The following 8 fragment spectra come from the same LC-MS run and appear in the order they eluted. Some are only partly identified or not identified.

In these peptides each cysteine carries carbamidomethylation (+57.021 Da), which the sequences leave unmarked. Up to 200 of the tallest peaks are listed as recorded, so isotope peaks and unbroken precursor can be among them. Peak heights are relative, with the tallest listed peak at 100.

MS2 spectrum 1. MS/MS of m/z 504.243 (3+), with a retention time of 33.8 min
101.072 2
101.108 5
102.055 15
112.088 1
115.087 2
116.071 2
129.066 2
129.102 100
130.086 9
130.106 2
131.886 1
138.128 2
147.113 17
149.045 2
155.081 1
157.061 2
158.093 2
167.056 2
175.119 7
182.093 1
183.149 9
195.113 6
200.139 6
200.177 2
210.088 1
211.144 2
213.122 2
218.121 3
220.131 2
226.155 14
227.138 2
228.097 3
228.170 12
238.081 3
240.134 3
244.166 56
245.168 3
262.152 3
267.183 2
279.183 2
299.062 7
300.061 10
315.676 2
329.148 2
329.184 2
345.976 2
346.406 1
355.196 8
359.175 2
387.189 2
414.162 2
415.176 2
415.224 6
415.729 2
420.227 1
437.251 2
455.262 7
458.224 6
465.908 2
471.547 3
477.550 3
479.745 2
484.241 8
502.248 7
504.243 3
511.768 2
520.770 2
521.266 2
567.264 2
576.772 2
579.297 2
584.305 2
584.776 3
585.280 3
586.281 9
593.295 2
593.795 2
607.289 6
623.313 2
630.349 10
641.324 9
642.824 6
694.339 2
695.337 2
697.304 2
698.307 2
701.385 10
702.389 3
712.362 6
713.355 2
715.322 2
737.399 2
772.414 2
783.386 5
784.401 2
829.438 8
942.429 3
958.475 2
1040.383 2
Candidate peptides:
1. KVS[Phospho]SAEGAAKEEPK | moderate
2. KVSS[Phospho]AEGAAKEEPK | very low
The doubt is over which residue is modified.
Precursor neutral mass: 1509.707 Da
Fragment annotation (top candidate): int(GA-CO) = 101.07; a1 = 101.11; immonium E = 102.06; int(GA) = 129.07; y1-H2O = 129.10; y1-NH3 = 130.09; y1-H2O iso1 = 130.11; y1 = 147.11; int(AK) = 200.14; a2 = 200.18; b2-NH3 = 211.14; y2-H2O = 226.16; y2-NH3 = 227.14; b2 = 228.17; y2 = 244.17; y2 iso1 = 245.17; y5 2+ = 315.68; int(AEGA) = 329.15; int(AKE) = 329.18; y3-H2O = 355.20; int(KEE) = 387.19; y8 2+ = 415.22; y8 2+ iso1 = 415.73; b5-H3PO4 = 455.26; int(AKEE) = 458.22; y9 2+ = 479.75; y4-H2O = 484.24; y4 = 502.25; precursor 3+ = 504.24; b11-H3PO4 2+ = 520.77; b11-H3PO4 2+ iso1 = 521.27; b6-H3PO4 = 584.31; y12-H3PO4 2+ = 593.30; y12-H3PO4 2+ iso1 = 593.80; y5 = 630.35; b7-H3PO4 = 641.32; y13-H3PO4 2+ = 642.82; y6 = 701.39; y6 iso1 = 702.39; b8-H3PO4 = 712.36; y7 = 772.41; y8 = 829.44; y9 = 958.48

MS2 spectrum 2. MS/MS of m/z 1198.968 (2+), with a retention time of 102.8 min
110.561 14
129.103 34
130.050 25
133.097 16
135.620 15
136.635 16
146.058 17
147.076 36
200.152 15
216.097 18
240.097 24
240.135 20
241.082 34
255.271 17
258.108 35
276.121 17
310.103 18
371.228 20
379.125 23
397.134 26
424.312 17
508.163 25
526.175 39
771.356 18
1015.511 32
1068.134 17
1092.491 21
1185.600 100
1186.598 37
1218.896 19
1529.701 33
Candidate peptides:
1. KLEKEEEEGISQES[Phospho]S[Phospho]EEEQ | low
2. KLEKEEEEGIS[Phospho]QES[Phospho]SEEEQ | very low
3. KLEKEEEEGIS[Phospho]QESS[Phospho]EEEQ | very low
The doubt is over which residue is modified.
Precursor neutral mass: 2395.921 Da
Fragment annotation (top candidate): y1-NH3 = 130.05; y1 = 147.08; y2-H2O = 258.11; y2 = 276.12; b3 = 371.23; b10 = 1185.60; b10 iso1 = 1186.60

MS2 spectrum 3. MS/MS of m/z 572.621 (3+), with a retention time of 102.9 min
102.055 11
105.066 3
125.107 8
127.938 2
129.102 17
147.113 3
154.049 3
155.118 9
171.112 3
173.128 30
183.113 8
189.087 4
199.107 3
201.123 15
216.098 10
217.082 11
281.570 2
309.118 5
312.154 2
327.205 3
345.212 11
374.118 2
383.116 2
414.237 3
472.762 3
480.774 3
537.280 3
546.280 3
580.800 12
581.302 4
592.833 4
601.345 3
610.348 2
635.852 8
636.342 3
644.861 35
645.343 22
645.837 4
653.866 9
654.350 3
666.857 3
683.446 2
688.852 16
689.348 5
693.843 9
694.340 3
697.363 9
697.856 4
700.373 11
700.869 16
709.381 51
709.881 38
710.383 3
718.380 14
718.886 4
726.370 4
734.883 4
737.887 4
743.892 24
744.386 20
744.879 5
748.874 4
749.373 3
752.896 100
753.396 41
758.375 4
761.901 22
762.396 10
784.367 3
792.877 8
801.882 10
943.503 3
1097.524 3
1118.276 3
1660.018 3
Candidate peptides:
1. LSESQLSFRRS[Phospho]PTK | high
2. LSESQLS[Phospho]FRRSPTK | very low
The doubt is over which residue is modified.
Cleavages seen: 5 of 13; Precursor neutral mass: 1714.841 Da
Fragment annotation (top candidate): immonium E = 102.06; y1-H2O = 129.10; y1 = 147.11; int(PT-CO) = 171.11; a2 = 173.13; b2-H2O = 183.11; int(SE-CO) = 189.09; int(PT) = 199.11; b2 = 201.12; int(SQ) = 216.10; int(SE) = 217.08; b3-H2O = 312.15; y3-H2O = 327.21; y3 = 345.21; y4-H3PO4 = 414.24; y8-H3PO4 2+ = 480.77; y10-H3PO4 2+ = 601.35; y11-H3PO4 2+ = 644.86; y11 2+ = 693.84; y11 2+ iso1 = 694.34; y12-H3PO4 2+ = 709.38; y12-H3PO4 2+ iso1 = 709.88; y12-H3PO4 2+ iso2 = 710.38; y13-H3PO4 2+ = 752.90; y13-H3PO4 2+ iso1 = 753.40; y12 2+ = 758.38; y13-H2O 2+ = 792.88; y13 2+ = 801.88

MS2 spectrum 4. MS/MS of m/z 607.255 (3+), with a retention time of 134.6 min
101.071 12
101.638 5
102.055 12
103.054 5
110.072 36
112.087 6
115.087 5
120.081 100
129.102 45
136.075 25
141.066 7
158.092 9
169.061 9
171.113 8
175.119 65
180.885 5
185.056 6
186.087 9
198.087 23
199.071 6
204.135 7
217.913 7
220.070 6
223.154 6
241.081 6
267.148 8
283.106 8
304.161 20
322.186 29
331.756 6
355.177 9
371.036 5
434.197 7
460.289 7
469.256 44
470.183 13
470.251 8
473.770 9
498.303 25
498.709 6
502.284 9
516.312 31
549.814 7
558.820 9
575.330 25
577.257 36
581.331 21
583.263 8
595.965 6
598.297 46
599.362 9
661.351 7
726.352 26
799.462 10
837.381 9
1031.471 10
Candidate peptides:
1. ANM[Oxidation]HISES[Phospho]QQEFFR | low
2. ANM[Oxidation]HIS[Phospho]ESQQEFFR | low
The doubt is over which residue is modified.
Precursor neutral mass: 1818.743 Da
Fragment annotation (top candidate): immonium Q = 101.07; immonium E = 102.06; immonium H = 110.07; immonium R-NH3 = 112.09; immonium F = 120.08; a2 = 158.09; b2-NH3 = 169.06; y1 = 175.12; b2 = 186.09; y2 = 322.19; y3 = 469.26; b4 = 470.18; b9-H3PO4 2+ = 498.71; b5 = 583.26; y4 = 598.30; y5 = 726.35; y6-NH3 = 837.38

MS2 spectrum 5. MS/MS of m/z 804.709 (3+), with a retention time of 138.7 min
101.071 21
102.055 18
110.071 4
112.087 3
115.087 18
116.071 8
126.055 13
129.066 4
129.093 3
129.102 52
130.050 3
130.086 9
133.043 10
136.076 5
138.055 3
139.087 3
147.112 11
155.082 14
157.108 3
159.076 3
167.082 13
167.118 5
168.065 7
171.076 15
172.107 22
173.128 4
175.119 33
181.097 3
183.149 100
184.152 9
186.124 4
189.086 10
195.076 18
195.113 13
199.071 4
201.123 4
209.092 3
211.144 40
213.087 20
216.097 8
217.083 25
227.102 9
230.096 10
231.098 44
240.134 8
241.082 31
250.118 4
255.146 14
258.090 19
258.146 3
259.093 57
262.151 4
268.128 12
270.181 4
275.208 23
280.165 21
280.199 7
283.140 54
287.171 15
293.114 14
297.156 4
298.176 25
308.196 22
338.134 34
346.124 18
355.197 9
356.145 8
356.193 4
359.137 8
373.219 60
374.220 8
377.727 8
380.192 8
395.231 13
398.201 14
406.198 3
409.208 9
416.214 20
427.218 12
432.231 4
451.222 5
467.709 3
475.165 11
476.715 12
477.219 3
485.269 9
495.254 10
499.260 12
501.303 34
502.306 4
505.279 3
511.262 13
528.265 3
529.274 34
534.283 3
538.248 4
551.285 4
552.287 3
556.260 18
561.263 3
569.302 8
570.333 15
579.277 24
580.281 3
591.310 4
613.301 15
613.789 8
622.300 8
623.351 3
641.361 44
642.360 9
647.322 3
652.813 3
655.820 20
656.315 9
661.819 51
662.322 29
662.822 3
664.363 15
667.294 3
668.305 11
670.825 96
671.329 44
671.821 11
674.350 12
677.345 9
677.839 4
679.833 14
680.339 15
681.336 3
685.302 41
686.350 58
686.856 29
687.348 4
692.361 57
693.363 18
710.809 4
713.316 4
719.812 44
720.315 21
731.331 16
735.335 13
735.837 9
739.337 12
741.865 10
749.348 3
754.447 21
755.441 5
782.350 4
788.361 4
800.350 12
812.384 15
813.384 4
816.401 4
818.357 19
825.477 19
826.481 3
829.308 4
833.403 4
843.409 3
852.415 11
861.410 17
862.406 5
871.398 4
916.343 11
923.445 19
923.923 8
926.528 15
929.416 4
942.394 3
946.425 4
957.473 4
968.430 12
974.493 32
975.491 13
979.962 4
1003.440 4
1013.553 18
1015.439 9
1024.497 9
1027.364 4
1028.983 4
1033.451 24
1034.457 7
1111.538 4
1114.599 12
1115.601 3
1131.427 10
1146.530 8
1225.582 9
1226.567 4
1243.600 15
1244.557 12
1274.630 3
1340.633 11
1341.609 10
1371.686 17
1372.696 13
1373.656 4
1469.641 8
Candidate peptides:
1. TGKEYIPGQPPLSQSSDSS[Phospho]PTR | moderate
2. TGKEYIPGQPPLSQSSDS[Phospho]SPTR | very low
The doubt is over which residue is modified.
Precursor neutral mass: 2411.105 Da
Fragment annotation (top candidate): immonium Q = 101.07; immonium E = 102.06; immonium R-NH3 = 112.09; immonium Y = 136.08; y1-H2O = 157.11; b2 = 159.08; y1 = 175.12; int(PLS-H2O) = 280.17; int(PGQ) = 283.14; b3 = 287.17; int(PLS) = 298.18; int(PPL) = 308.20; y3-NH3 = 356.19; y3 = 373.22; y3 iso1 = 374.22; int(PGQP) = 380.19; int(PPLS) = 395.23; b4-H2O = 398.20; int(EYI) = 406.20; b4 = 416.21; y5-H3PO4 = 529.27; a5 = 551.29; b5-H2O = 561.26; b5 = 579.28; b5 iso1 = 580.28; y12-H3PO4 2+ = 622.30; a6 = 664.36; y13-H3PO4 2+ = 670.83; y13-H3PO4 2+ iso1 = 671.33; b6-H2O = 674.35; b6 = 692.36; b6 iso1 = 693.36; y13-H2O 2+ = 710.81; y13 2+ = 719.81; y13 2+ iso1 = 720.32; y7-H3PO4 = 731.33; y8-H3PO4 = 818.36; y7 = 829.31; y8 = 916.34; y9-H3PO4 = 946.43; b9-NH3 = 957.47; b9 = 974.49; b9 iso1 = 975.49; y9-NH3 = 1027.36; y10-H3PO4 = 1033.45; y10-H3PO4 iso1 = 1034.46; y10 = 1131.43; y11-H3PO4 = 1146.53; y12-H3PO4 = 1243.60; y13-H3PO4 = 1340.63

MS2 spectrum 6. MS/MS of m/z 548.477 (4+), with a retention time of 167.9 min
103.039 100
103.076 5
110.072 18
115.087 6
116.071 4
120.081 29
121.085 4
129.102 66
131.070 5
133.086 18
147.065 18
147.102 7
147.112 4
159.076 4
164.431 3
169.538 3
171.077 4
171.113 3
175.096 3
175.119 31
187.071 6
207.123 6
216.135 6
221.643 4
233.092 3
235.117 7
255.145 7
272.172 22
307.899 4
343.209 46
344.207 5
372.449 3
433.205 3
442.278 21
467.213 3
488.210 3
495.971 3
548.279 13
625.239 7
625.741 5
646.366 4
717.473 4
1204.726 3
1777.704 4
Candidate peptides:
1. SKGESDDFHMDFDS[Phospho]AVAPR | high
Cleavages seen: 6 of 18; Precursor neutral mass: 2189.879 Da
Fragment annotation: immonium H = 110.07; immonium F = 120.08; immonium F iso1 = 121.09; y1 = 175.12; b2 = 216.14; y4 2+ = 221.64; b3-H2O = 255.15; y2 = 272.17; y3 = 343.21; y4 = 442.28; b11 2+ = 625.24; b11 2+ iso1 = 625.74

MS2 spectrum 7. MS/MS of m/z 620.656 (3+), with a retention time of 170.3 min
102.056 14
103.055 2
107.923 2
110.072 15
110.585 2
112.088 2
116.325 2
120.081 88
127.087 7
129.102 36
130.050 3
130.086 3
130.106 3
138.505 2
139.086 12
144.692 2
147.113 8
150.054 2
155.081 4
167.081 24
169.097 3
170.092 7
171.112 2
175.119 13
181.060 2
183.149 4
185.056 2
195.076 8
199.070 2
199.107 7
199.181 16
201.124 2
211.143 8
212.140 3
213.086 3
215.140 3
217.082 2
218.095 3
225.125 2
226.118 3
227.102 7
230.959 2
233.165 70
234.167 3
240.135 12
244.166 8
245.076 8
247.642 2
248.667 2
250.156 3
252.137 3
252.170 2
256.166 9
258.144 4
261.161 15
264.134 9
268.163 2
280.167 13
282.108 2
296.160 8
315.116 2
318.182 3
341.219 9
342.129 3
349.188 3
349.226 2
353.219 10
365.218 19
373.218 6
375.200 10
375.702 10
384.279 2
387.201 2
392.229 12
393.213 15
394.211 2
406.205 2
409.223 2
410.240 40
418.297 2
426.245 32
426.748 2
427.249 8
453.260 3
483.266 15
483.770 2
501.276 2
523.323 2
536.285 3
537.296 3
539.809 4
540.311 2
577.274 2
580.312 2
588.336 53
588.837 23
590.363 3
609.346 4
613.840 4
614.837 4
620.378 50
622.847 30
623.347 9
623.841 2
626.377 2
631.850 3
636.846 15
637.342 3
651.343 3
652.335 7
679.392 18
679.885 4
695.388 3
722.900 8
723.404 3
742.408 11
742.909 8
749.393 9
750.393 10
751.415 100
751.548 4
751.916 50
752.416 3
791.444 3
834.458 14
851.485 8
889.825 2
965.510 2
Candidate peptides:
1. FIGSIS[Phospho]PLNPQPRPTR | very high
Cleavages seen: 9 of 15; Precursor neutral mass: 1858.946 Da
Fragment annotation: immonium R-NH3 = 112.09; immonium F = 120.08; int(IG) = 171.11; y1 = 175.12; int(PL-CO) = 183.15; int(PT) = 199.11; int(SI) = 201.12; int(PL) = 211.14; int(PQ) = 226.12; a2 = 233.17; a2 iso1 = 234.17; int(IGS-H2O) = 240.14; int(IGS) = 258.14; b2 = 261.16; b3 = 318.18; y3 = 373.22; b4-H2O = 387.20; y7 2+ = 426.25; y7 2+ iso1 = 426.75; y8 2+ = 483.27; y8 2+ iso1 = 483.77; y9 2+ = 539.81; y9 2+ iso1 = 540.31; y10 2+ = 588.34; y10 2+ iso1 = 588.84; y5-NH3 = 609.35; y11-H3PO4 2+ = 622.85; y11-H3PO4 2+ iso1 = 623.35; y5 = 626.38; y12-H3PO4 2+ = 679.39; b13-H3PO4 2+ = 695.39; y13-H3PO4 2+ = 722.90; y13-H3PO4 2+ iso1 = 723.40; y14-H3PO4 2+ = 751.42; y14-H3PO4 2+ iso1 = 751.92; y14-H3PO4 2+ iso2 = 752.42; y7-NH3 = 834.46; y7 = 851.49

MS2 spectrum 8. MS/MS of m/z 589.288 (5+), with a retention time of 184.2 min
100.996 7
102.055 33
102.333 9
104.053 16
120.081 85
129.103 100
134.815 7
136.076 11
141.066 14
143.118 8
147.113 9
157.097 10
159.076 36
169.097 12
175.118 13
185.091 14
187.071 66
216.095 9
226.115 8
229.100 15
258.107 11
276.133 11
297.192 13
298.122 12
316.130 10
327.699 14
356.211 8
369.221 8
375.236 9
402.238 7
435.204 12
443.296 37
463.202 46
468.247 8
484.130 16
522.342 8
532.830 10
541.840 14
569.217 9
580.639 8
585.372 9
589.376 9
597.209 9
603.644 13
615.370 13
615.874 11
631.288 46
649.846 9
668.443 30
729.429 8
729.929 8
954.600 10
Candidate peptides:
1. SPMFPALGEAS[Phospho]SDDDLFQSAKPKPAKK | low
2. SPMFPALGEASS[Phospho]DDDLFQSAKPKPAKK | low
The doubt is over which residue is modified.
Precursor neutral mass: 2941.404 Da
Fragment annotation (top candidate): immonium E = 102.06; immonium M = 104.05; immonium F = 120.08; y1-H2O = 129.10; int(SA-H2O) = 141.07; y1 = 147.11; a2 = 157.10; int(SA) = 159.08; int(PA) = 169.10; b2 = 185.09; int(GE) = 187.07; int(QS) = 216.10; int(PM) = 229.10; int(GEA) = 258.11; int(FQ) = 276.13; int(AKP) = 297.19; b3-H2O = 298.12; b3 = 316.13; a4 = 435.20; y4 = 443.30; b4 = 463.20; y10-H2O 2+ = 532.83; y10 2+ = 541.84; y11 2+ = 615.37; y11 2+ iso1 = 615.87; b6 = 631.29; y6 = 668.44; y13 2+ = 729.43; y13 2+ iso1 = 729.93; y9 = 954.60

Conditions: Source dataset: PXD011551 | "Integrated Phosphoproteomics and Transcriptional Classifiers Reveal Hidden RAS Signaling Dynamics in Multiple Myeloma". Species sampled: Homo sapiens. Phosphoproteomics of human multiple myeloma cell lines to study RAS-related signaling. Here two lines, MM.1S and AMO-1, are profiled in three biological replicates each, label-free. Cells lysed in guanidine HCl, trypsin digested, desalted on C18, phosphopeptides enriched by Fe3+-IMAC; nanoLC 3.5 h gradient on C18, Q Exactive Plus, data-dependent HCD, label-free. Conditions of this sample: health: multiple myeloma; strain: MM.1S; extract: phosphopeptide enrichment (Fe3+-IMAC). The proteins were cleaved with trypsin. Fragmentation: HCD; instrument: Q Exactive Plus.